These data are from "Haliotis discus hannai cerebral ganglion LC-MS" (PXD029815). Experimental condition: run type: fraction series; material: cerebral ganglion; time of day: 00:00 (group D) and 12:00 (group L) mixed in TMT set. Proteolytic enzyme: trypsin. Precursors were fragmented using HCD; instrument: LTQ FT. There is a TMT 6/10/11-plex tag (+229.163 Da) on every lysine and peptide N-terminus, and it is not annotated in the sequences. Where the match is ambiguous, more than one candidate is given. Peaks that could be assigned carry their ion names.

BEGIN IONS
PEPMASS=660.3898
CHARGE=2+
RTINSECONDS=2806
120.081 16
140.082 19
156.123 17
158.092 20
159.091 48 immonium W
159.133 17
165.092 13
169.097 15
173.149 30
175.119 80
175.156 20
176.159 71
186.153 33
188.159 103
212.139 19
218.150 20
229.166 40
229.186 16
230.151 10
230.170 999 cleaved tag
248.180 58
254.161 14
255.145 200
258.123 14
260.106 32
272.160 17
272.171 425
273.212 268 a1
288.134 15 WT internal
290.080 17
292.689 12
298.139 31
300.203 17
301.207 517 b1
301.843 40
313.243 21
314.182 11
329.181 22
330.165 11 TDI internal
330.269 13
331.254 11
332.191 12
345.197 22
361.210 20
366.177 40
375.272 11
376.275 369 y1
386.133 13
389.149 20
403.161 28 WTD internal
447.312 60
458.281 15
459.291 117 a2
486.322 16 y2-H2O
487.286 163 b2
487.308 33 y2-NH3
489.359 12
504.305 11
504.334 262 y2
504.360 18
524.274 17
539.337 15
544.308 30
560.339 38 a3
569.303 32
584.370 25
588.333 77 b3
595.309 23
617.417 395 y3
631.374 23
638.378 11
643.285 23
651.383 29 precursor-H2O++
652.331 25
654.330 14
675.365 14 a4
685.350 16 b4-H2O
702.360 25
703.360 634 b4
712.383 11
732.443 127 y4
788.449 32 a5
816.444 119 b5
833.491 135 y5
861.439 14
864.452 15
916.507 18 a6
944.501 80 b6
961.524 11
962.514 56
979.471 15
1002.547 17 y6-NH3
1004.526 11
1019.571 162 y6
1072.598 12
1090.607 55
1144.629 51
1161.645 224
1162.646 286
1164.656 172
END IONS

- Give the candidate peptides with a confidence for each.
  AWTDIQK
Probability correct: 99%

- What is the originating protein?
  Large ribosomal subunit protein uL4 (RPL4, A0A0H4PJQ9), residues 175 to 181.